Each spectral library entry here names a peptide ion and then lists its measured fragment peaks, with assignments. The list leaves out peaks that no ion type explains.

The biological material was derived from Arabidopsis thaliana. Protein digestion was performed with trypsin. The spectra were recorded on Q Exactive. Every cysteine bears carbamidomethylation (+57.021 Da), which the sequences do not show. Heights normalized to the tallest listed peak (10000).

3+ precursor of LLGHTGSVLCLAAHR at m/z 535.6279
• 133.043 : 2742 imm(C(cam))
• 143.118 : 3188 LG-CO internal
• 158.092 : 759 y1-NH3
• 167.092 : 766 GH-CO internal
• 171.112 : 1495 LG internal
• 175.119 : 6178 y1
• 185.128 : 1391 LA internal
• 185.164 : 2191 VL-CO internal
• 195.088 : 3707 GH internal
• 199.181 : 2602 a2
• 213.159 : 1445 VL internal
• 284.172 : 723 y5(2+)
• 295.151 : 818 y2-NH3
• 312.179 : 1253 y2
• 383.213 : 3507 y3
• 454.251 : 10000 y4
• 567.335 : 6949 y5
• 648.344 : 1794 b7-H2O
• 652.341 : 765 y12-H2O(2+)
• 666.350 : 2060 b7
• 727.367 : 7124 y6
• 747.417 : 4264 b8-H2O
• 765.431 : 2481 b8
• 840.441 : 821 y7
• 878.512 : 1006 b9
Chance of being right: 0.99

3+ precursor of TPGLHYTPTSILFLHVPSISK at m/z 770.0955
• 171.113 : 816 a2
• 173.128 : 465 SI-CO internal
• 185.093 : 475 PS internal
• 199.107 : 1266 b2
• 201.123 : 232 SI internal
• 209.140 : 220 HV-CO internal
• 216.134 : 790 y2-H2O
• 234.145 : 2325 y2
• 237.137 : 545 HV internal
• 251.151 : 483 LH internal
• 256.129 : 797 b3
• 301.130 : 689 HY internal
• 347.227 : 423 y3
• 398.219 : 1277 FLH internal
• 488.269 : 419 b5-H2O
• 497.287 : 190 FLHV internal
• 506.271 : 422 b5
• 513.303 : 470 y5-H2O
• 519.256 : 1103 b10-H2O(2+)
• 531.314 : 10000 y5
• 630.385 : 2063 y6
• 641.341 : 382 b12(2+)
• 651.329 : 419 b6-H2O
• 669.327 : 1258 b6
• 767.443 : 1813 y7
• 1027.586 : 1313 y9
• 1037.511 : 2033 b10-H2O
• 1055.519 : 2758 b10
• 1150.598 : 533 b11-H2O
• 1168.610 : 1431 b11
• 1281.692 : 452 b12
• 1541.844 : 713 b14
Chance of being right: 0.99